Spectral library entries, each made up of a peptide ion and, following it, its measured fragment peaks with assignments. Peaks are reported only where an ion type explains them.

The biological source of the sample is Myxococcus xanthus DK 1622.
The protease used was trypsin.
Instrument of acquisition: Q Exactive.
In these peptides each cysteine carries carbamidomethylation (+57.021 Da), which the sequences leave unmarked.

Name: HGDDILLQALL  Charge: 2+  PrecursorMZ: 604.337
84.045 13 immonium Q-NH3
86.097 100 immonium L/I
101.071 12 immonium Q
110.072 12 immonium H
157.134 7 AL-CO internal
185.128 7 AL internal
201.123 3 DI-CO internal
229.118 3 DI internal
242.149 10 LQ internal
245.186 4 y2
313.189 2 LQA internal
326.159 3 b6²⁺
382.700 13 b7²⁺
482.247 4 b9²⁺
538.226 11 b5
651.310 35 b6
764.387 11 b7
892.456 4 b8
963.479 14 b9
Assignment confidence: 0.95